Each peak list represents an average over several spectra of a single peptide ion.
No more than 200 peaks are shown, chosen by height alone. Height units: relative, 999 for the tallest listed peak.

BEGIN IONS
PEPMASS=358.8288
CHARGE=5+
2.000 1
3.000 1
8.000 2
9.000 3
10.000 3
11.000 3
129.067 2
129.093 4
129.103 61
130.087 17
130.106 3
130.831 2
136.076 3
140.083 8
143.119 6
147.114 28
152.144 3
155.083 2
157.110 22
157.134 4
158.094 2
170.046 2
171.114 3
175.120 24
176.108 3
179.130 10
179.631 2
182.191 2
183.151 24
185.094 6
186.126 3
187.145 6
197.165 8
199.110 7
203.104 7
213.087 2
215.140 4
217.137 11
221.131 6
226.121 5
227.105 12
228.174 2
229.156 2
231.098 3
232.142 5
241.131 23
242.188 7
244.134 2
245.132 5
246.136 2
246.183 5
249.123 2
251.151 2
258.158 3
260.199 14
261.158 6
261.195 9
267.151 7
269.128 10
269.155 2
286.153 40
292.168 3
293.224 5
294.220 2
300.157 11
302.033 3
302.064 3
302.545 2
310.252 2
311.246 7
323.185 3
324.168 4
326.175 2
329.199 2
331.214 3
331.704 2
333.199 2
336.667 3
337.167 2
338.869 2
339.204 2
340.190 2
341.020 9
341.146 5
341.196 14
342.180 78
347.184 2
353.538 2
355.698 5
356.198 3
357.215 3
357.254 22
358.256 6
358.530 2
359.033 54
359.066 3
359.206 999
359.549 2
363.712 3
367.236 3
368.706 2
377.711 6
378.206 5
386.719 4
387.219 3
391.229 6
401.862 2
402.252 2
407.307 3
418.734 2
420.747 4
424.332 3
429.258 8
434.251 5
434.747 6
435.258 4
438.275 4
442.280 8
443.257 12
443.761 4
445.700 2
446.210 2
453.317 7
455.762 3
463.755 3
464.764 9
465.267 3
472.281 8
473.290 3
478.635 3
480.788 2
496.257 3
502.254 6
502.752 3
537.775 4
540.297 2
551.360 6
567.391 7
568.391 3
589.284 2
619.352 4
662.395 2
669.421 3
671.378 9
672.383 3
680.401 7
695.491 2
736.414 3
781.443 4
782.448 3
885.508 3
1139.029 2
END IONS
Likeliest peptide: KLDEGKTLPLKPLPLK, probability 0.99
Formula: C84H148N20O22; Matched intensity: 12%; Backbone bonds with an ion: 10 of 15; Protein: Anaerobic glycerol-3-phosphate dehydrogenase subunit C (glpC, P0A996); Residues: 277-292; Organism: Escherichia coli; Order taken from the database: K1-L2, E4-K6, P9-L10, P12-L13
Fragment assignments:
147.114  y1
260.199  y2
179.130  y3^2
567.391  y5
695.491  y6
453.317  y8^2
302.545  y8^3
242.188  b2
357.215  b3
671.378  b6
386.719  b7^2
885.508  b8
443.257  b8^2
478.635  b13^3
129.103  y1-18
130.087  y1-17
339.204  b3-18
340.190  b3-17
377.711  b7-18^2
378.206  b7-17^2
434.251  b8-18^2
434.747  b8-17^2
130.106  y1-18 13C
179.631  y3^2 13C
387.219  b7^2 13C
443.761  b8^2 13C
568.391  y5 13C
672.383  b6 13C

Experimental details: Origin (species): Escherichia coli. Fragmentation method: HCD.